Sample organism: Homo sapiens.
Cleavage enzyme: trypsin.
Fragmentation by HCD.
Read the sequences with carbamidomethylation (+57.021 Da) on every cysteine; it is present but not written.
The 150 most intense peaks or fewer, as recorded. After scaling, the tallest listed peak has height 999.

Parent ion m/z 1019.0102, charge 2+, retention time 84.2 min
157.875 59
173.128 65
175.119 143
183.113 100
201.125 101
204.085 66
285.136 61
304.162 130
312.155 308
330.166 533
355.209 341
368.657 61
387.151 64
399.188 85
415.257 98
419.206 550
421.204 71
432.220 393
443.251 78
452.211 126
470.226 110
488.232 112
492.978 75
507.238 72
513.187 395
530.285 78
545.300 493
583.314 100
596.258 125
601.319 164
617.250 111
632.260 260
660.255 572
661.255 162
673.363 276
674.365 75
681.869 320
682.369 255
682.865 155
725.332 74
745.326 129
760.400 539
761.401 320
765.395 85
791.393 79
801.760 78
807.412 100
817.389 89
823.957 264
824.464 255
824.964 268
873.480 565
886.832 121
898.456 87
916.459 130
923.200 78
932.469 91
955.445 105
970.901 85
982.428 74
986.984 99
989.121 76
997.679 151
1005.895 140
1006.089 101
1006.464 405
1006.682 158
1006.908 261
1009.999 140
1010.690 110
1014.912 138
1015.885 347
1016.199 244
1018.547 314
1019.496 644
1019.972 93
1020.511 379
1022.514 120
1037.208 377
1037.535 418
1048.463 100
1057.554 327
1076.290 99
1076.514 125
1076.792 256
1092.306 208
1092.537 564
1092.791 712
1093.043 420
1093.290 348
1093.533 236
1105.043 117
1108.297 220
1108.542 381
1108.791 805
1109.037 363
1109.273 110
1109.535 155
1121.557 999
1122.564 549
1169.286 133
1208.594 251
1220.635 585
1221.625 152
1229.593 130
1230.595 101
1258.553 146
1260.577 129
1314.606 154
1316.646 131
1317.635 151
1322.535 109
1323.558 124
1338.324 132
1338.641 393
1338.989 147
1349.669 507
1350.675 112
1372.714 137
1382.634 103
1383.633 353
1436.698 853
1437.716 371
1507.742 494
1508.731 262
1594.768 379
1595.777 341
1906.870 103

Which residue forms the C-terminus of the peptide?
R, that is, arginine.

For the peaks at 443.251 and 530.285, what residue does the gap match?
Peak-to-peak difference 87.034; matches serine (S), residue mass 87.032.

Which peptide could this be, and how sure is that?
LSELSASEVTM[+15.9949]LSQLQER [99%]

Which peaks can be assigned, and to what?
y1 (175.119), y2 (304.162), y3 (432.220), y4 (545.300), y5 (673.363), y6 (760.400), y7 (873.480), y9 (1121.557), y10 (1220.635), y11 (1349.669), y12 (1436.698), y13 (1507.742), y14 (1594.768), b2 (201.125), b3 (330.166), b4 (443.251), b5 (530.285), b6 (601.319), b8 (817.389), b9 (916.459), y12-64 (1372.714), y17-17 (1906.870), b2-18 (183.113), b3-18 (312.155), b6-18 (583.314), b9-18 (898.456), a2 (173.128), a4 (415.257), p-18^2 (1009.999), y5 13C (674.365), y6 13C (761.401), y9 13C (1122.564), y11 13C (1350.675), y14 13C (1595.777)

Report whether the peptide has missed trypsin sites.
Missed cleavages: none.